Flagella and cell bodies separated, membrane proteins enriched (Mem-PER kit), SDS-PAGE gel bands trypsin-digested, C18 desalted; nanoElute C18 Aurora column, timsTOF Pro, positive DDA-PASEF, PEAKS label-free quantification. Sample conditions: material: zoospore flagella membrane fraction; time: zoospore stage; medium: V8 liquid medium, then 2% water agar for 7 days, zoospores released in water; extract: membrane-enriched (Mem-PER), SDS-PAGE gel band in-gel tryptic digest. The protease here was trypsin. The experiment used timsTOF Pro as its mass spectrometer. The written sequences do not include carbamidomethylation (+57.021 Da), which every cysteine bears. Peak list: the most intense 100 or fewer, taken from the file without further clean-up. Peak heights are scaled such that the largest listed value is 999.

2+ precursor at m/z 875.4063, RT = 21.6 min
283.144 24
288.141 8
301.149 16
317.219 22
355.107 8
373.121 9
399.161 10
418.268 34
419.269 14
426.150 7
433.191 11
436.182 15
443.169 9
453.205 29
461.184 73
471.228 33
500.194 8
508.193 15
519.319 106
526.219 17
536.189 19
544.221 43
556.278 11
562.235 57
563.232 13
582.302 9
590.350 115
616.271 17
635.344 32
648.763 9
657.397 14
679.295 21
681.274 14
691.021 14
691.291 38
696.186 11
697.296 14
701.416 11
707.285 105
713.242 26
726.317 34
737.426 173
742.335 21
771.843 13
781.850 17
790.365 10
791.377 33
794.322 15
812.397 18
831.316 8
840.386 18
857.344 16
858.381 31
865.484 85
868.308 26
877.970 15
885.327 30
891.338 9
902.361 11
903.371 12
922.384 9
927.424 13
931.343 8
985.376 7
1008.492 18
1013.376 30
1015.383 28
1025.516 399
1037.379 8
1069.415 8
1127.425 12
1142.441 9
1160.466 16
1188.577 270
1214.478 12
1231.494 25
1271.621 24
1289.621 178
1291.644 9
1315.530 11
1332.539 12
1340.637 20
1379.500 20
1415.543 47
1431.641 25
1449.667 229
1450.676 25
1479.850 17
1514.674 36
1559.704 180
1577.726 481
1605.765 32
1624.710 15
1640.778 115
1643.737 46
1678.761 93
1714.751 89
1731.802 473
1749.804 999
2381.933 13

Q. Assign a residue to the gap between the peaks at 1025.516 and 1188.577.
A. They sit 163.061 apart, and that matches tyrosine (Y) (residue mass 163.063).

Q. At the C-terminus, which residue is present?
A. That is lysine (K).

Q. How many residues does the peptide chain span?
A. 15 residues in total.

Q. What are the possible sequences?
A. ATQCTYCQFATTVAK 99%

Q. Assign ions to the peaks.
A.
y3: 317.219
y4: 418.268
y5: 519.319
y6: 590.350
y7: 737.426
y8: 865.484
y9: 1025.516
y10: 1188.577
y11: 1289.621
y12: 1449.667
y13: 1577.726
y14: 1678.761
b3: 301.149
b4: 461.184
b5: 562.235
b7: 885.327
b8: 1013.376
b9: 1160.466
b10: 1231.494
b11: 1332.539
y9-NH3: 1008.492
y11-H2O: 1271.621
y12-H2O: 1431.641
y13-H2O: 1559.704
b3-H2O: 283.144
b4-H2O: 443.169
b5-H2O: 544.221
b6-H2O: 707.285
b7-NH3: 868.308
b9-H2O: 1142.441
b10-NH3: 1214.478
b11-NH3: 1315.530
b13-H2O: 1514.674
a4: 433.191
prec: 1749.804
y4 iso1: 419.269
y12 iso1: 1450.676